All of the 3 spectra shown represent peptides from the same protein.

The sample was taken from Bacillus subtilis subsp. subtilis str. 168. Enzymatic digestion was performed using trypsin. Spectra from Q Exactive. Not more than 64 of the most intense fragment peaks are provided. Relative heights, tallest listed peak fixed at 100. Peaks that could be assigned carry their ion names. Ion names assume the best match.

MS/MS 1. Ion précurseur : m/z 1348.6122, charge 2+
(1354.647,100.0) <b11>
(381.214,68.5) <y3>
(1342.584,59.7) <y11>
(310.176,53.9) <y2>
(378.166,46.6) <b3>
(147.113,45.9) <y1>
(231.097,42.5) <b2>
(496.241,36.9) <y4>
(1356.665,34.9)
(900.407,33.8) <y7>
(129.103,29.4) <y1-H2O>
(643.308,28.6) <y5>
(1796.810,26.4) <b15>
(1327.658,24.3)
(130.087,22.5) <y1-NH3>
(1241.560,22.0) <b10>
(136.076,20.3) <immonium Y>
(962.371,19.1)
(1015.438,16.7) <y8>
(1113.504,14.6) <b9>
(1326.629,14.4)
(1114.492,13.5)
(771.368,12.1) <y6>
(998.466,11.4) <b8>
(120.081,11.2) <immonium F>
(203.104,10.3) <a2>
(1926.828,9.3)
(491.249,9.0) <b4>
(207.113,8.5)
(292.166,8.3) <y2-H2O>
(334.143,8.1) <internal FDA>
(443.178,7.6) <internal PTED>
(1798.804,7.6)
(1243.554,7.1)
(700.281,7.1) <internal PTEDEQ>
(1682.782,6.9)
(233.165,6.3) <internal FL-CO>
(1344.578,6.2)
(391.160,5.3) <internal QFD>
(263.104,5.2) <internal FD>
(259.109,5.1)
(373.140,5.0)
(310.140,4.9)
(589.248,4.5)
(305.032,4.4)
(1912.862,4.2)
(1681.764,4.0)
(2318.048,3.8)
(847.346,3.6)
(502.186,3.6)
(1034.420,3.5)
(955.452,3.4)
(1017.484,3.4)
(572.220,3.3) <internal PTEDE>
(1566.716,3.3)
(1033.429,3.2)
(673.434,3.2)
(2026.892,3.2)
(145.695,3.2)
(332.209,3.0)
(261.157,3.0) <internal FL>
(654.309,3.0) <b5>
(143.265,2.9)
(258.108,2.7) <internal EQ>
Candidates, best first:
  TEFLYMGRDQLPTEDEQFDAYK (very high)

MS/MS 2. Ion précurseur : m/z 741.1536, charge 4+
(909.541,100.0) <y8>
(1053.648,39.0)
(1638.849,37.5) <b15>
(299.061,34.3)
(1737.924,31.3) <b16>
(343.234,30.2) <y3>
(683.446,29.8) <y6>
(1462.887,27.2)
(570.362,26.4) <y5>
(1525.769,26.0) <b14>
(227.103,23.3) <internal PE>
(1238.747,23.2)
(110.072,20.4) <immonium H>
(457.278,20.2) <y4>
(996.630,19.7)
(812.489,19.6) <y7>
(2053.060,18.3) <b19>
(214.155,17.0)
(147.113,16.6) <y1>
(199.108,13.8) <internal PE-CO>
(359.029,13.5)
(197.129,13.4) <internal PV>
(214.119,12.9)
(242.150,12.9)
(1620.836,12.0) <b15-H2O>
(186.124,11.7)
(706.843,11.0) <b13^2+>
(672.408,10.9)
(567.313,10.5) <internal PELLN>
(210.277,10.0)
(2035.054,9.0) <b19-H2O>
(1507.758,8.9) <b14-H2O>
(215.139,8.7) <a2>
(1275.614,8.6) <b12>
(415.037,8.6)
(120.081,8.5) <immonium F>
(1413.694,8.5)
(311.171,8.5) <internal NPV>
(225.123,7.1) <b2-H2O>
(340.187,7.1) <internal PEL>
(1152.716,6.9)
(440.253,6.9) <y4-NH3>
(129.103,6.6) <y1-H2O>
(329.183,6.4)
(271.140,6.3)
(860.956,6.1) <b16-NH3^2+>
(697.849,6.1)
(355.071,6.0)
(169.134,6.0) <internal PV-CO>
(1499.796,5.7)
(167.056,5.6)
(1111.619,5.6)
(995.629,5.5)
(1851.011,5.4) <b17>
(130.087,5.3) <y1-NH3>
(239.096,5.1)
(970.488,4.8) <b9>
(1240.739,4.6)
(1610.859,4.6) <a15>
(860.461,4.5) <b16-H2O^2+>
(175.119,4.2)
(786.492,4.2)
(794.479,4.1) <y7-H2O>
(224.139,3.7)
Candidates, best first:
  ELGQDKADIFSAHLLVLSDPELLNPVK (very high)

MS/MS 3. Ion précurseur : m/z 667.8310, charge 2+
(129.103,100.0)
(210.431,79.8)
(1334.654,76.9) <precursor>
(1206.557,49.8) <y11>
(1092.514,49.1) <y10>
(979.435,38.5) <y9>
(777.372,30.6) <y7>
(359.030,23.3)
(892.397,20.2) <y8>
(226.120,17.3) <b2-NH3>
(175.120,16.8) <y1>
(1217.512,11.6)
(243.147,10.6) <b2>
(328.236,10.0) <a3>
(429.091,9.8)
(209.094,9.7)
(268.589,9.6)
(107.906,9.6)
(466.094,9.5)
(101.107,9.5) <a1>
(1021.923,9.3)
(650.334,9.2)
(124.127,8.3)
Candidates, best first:
  KNISDSEAEVSR (very high)

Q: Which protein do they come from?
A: Phosphoenolpyruvate-protein phosphotransferase (ptsI, P08838).

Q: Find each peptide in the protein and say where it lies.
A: KNISDSEAEVSR (31-42), ELGQDKADIFSAHLLVLSDPELLNPVK (64-90), TEFLYMGRDQLPTEDEQFDAYK (297-318).

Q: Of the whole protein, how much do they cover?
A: 61 of its 570 residues (11%).